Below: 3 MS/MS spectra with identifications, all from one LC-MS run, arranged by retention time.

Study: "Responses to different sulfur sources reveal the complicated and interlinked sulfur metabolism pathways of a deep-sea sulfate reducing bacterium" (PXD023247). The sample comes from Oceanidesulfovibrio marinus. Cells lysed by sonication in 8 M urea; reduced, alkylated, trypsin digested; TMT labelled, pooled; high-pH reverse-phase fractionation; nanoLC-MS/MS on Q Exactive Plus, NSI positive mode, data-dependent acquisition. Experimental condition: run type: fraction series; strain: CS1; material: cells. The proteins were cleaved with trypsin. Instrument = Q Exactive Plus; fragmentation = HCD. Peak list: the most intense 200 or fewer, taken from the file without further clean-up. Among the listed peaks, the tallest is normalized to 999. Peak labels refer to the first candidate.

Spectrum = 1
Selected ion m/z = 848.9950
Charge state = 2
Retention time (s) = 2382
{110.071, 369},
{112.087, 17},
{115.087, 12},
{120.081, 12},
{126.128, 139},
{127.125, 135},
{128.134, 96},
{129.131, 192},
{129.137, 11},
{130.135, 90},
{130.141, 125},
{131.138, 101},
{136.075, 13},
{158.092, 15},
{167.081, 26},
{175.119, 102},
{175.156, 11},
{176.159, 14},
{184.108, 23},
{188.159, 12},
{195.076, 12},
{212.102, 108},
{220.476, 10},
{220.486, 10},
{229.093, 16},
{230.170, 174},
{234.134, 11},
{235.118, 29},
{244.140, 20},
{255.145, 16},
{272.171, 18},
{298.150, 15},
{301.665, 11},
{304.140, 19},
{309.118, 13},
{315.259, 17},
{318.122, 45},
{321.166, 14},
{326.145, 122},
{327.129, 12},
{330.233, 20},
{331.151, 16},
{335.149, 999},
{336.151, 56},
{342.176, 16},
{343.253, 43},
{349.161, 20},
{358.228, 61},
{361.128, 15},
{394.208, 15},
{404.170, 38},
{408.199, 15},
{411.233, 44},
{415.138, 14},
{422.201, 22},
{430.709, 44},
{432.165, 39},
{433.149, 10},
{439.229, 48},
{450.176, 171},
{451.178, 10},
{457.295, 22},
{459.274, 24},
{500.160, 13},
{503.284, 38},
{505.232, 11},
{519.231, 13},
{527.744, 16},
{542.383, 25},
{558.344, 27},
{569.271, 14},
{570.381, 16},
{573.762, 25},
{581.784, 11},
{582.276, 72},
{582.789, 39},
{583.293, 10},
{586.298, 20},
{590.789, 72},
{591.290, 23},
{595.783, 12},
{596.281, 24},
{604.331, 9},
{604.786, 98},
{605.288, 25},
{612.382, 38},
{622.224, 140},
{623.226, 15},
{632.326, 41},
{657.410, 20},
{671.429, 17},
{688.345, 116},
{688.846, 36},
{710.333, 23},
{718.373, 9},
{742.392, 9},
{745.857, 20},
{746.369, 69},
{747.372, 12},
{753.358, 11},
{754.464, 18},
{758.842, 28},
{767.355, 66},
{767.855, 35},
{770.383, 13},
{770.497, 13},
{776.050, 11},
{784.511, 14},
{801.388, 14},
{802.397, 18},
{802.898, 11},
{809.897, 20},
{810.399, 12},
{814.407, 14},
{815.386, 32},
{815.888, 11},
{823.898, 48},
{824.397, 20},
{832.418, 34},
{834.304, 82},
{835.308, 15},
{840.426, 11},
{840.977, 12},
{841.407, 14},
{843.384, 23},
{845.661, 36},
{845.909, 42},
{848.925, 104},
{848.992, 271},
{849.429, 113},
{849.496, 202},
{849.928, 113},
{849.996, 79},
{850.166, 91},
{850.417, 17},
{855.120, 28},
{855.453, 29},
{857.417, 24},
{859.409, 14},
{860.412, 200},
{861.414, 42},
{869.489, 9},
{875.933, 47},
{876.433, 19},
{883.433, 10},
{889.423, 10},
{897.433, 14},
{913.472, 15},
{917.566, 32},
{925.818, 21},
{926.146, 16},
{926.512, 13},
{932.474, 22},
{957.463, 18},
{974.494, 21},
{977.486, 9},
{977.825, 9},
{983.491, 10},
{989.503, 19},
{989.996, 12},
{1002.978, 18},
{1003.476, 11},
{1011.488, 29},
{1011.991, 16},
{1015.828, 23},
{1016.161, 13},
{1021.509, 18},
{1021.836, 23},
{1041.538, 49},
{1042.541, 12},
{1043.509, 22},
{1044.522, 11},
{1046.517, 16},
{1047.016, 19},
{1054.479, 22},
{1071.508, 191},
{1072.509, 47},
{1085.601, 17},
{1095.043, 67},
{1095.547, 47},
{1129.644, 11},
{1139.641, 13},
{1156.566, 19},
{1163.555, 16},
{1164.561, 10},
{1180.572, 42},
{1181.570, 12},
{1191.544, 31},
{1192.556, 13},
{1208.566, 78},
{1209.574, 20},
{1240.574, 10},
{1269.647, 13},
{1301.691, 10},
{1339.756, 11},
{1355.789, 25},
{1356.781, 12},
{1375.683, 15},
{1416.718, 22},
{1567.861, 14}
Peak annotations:
848.992: precursor^2+
849.496: precursor^2+ isotope
129.131: tag reporter
230.170: whole tag
126.128: tag reporter
127.125: tag reporter
130.141: tag reporter
175.119: y1
131.138: tag reporter
128.134: tag reporter
130.135: tag reporter
849.996: precursor^2+ 2nd isotope
358.228: b1
612.382: y5
558.344: b3
459.274: b2
330.233: a1
272.171: y2
671.429: b4
1085.601: b8
112.087: R-NH3 immonium
255.145: y2-NH3
913.472: y8
158.092: y1-NH3
784.511: b5
1139.641: y10
1339.756: y12
129.137: tag reporter
Matches:
* (+229.16)-QTVILGEDVIQPR: 90%
Observed mass: 1695.975 Da

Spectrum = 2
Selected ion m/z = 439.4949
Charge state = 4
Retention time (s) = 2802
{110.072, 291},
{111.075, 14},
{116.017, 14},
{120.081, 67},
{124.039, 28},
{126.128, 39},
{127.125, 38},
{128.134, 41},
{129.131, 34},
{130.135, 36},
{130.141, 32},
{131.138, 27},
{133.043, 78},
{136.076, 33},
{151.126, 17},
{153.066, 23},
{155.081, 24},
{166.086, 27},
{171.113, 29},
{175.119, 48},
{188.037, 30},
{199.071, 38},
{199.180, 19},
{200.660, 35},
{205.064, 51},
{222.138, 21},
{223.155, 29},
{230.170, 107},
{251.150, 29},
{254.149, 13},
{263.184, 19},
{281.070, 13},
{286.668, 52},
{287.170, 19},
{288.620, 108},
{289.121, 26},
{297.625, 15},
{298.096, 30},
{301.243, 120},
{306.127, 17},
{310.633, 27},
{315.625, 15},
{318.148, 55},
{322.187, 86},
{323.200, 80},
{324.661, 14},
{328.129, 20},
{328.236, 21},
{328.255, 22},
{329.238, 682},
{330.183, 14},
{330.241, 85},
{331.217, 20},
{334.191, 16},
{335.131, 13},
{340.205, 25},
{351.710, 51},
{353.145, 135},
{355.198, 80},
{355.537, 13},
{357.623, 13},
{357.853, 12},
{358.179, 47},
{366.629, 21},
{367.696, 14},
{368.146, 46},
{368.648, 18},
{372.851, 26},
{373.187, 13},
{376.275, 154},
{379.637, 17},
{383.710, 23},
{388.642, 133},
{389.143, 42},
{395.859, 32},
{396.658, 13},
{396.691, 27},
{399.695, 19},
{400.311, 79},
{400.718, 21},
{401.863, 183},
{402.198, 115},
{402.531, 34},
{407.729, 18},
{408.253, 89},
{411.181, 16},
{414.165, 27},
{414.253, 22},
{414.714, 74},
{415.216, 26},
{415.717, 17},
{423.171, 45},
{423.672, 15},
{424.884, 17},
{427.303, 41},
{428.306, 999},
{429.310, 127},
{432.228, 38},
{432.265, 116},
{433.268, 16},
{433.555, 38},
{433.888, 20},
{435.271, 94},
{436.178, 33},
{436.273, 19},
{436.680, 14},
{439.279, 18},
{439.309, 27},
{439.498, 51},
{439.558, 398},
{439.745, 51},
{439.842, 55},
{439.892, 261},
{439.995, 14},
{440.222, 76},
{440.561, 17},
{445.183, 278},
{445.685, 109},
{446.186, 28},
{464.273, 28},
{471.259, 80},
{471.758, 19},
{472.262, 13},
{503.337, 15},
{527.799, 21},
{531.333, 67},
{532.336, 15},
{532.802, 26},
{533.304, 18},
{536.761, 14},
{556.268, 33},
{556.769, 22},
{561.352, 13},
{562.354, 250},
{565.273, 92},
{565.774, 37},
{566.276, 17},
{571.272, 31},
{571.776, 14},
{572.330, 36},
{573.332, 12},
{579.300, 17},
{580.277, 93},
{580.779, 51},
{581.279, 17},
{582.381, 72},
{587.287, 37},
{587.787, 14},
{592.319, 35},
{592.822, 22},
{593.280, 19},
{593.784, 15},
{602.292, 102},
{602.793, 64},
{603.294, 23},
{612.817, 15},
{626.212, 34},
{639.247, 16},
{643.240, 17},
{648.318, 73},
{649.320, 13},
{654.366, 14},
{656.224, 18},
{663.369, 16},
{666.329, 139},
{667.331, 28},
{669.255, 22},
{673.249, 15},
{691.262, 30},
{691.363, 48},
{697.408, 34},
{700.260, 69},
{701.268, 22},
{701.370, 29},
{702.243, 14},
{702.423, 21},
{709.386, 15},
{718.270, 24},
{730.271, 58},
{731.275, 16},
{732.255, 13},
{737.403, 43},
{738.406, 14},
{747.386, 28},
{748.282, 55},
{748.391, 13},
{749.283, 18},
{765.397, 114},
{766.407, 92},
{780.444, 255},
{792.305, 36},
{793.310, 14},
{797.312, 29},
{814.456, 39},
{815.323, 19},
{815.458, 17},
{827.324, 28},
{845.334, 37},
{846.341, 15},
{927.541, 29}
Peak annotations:
110.072: H immonium
432.265: b2
230.170: whole tag
435.271: y3
322.187: y2
471.259: b6^2+
133.043: C(cam) immonium
414.714: b5^2+
531.333: b3
120.081: F immonium
286.668: y4^2+
691.363: b4
175.119: y1
128.134: tag reporter
814.456: y6
126.128: tag reporter
127.125: tag reporter
130.135: tag reporter
572.330: y4
592.319: b8^2+
129.131: tag reporter
130.141: tag reporter
701.370: y5
927.541: y7
464.273: y7^2+
131.138: tag reporter
532.802: y8^2+
415.216: b5^2+ isotope
414.253: b2-H2O
592.822: b8^2+ isotope
527.799: b7^2+
331.217: b1
471.758: b6^2+ isotope
436.273: y3 isotope
287.170: y4^2+ isotope
407.729: y6^2+
533.304: y8^2+ isotope
415.717: b5^2+ 2nd isotope
815.458: y6 isotope
663.369: a4
433.268: b2 isotope
532.336: b3 isotope
503.337: a3
612.817: y9^2+
111.075: H immonium isotope
472.262: b6^2+ 2nd isotope
355.537: y8^3+
573.332: y4 isotope
Matches:
* (+229.16)-TTVC(+57.02)HLLEHLFR: 99%
Observed mass: 1753.950 Da

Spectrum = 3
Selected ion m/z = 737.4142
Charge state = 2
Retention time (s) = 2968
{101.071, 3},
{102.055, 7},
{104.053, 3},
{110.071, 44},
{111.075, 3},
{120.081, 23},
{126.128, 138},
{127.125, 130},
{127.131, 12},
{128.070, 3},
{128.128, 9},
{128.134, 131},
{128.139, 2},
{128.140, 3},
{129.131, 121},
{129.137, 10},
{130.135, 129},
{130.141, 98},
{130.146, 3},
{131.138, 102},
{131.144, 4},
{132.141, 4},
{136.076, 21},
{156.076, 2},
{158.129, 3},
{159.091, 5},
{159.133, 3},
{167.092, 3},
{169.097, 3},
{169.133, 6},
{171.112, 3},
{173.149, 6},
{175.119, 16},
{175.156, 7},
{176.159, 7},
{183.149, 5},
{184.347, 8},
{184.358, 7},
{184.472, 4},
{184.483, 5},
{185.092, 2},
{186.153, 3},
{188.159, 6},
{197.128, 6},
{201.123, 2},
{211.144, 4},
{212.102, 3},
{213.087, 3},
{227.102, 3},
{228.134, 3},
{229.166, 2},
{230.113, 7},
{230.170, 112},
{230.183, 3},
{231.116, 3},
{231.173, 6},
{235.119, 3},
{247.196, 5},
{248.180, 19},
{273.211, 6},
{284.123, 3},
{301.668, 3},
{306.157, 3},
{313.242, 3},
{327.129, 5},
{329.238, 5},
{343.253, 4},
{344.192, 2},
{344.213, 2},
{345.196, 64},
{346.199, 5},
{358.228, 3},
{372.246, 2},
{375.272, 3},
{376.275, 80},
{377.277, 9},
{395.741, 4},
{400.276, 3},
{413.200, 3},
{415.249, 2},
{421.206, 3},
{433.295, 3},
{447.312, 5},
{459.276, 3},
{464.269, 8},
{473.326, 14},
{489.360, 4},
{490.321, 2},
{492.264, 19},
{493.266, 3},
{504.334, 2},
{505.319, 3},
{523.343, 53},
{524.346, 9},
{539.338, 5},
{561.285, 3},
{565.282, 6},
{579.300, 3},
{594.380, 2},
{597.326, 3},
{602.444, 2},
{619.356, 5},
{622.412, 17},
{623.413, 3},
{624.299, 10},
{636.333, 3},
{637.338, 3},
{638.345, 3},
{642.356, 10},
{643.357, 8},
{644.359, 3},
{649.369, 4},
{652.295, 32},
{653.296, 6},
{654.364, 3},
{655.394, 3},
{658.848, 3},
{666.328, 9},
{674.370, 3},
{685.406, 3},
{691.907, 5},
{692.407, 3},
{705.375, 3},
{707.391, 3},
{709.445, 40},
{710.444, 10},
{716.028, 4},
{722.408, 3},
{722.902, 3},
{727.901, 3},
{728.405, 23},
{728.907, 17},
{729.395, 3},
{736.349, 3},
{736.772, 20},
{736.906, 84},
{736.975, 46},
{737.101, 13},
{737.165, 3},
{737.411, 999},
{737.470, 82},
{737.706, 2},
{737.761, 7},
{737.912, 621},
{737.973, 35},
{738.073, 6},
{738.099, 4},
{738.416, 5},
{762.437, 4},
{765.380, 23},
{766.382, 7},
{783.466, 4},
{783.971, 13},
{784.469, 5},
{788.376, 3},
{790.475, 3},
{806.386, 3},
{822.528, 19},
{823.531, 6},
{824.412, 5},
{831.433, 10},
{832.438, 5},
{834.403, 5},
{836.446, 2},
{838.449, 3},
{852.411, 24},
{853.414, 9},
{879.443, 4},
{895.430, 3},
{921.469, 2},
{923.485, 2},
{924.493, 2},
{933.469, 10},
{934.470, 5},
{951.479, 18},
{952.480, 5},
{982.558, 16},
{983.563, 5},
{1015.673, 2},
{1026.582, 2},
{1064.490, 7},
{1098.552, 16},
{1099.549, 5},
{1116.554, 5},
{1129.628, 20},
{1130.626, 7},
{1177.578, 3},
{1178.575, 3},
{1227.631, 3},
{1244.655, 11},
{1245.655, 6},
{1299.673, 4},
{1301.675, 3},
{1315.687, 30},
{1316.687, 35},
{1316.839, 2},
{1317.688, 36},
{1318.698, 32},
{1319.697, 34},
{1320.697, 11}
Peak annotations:
737.411: precursor^2+
126.128: tag reporter
128.134: tag reporter
127.125: tag reporter
130.135: tag reporter
129.131: tag reporter
230.170: whole tag
131.138: tag reporter
130.141: tag reporter
376.275: y1
345.196: b1
523.343: y2
709.445: y4
652.295: b3
852.411: b5
728.405: precursor-H2O^2+
120.081: F immonium
765.380: b4
1129.628: y7
822.528: y5
492.264: b2
951.479: b6
622.412: y3
728.907: precursor-H2O^2+ isotope
982.558: y6
1098.552: b7
127.131: tag reporter
624.299: a3
710.444: y4 isotope
933.469: b6-H2O
129.137: tag reporter
524.346: y2 isotope
853.414: b5 isotope
377.277: y1 isotope
128.128: tag reporter
464.269: a2
766.382: b4 isotope
1130.626: y7 isotope
231.173: whole tag isotope
653.296: b3 isotope
823.531: y5 isotope
983.563: y6 isotope
346.199: b1 isotope
952.480: b6 isotope
834.403: b5-H2O
934.470: b6-H2O isotope
824.412: a5
1099.549: b7 isotope
131.144: tag reporter
132.141: tag reporter isotope
623.413: y3 isotope
493.266: b2 isotope
128.140: tag reporter
130.146: tag reporter
924.493: a6 isotope
201.123: LS internal
923.485: a6
128.139: tag reporter
Matches:
* (+229.16)-DFC(+57.02)LSVFK(+229.16): 99%
Observed mass: 1472.814 Da